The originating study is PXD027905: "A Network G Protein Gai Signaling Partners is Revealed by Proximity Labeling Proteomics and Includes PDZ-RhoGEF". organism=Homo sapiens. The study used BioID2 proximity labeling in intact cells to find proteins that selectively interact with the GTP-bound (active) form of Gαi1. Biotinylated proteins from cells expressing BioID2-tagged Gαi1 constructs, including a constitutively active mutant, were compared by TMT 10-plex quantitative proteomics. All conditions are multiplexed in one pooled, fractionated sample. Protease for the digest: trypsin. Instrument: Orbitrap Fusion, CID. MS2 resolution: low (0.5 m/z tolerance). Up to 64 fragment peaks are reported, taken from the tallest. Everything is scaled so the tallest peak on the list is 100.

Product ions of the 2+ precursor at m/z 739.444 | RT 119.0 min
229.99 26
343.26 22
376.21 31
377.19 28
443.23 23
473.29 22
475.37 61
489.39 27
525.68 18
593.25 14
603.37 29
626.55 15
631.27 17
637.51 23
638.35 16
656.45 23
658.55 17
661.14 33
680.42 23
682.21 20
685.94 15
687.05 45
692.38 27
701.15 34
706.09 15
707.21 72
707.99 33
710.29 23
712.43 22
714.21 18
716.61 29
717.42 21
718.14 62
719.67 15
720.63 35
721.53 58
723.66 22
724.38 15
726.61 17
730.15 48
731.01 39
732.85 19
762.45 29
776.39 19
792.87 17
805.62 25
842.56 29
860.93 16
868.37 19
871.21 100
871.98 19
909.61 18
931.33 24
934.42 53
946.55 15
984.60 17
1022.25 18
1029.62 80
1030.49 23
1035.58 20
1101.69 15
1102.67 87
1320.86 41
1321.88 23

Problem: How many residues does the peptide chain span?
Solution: Length: 9 residues.

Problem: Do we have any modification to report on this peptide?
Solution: Yes, the peptide bears a TMT 6/10/11-plex tag on the N-terminus and a TMT 6/10/11-plex tag on K9.

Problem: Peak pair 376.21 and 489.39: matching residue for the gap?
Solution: A difference of 113.18 is observed; it matches leucine or isoleucine (L/I), residue mass 113.08.

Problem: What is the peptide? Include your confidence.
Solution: [TMT6plex]-NVTSMINLK[TMT6plex] 0.99

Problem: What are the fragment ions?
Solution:
  376.21 y(1)
  443.23 b(2)
  489.39 y(2)
  603.37 y(3)
  631.27 b(4)
  716.61 y(4)
  730.15 p-H2O^2
  762.45 b(5)
  934.42 y(6)
  1035.58 y(7)
  1102.67 b(8)

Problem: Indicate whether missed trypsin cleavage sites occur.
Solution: None were missed.

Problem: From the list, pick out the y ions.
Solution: y1, y2, y3, y4, y6 and y7.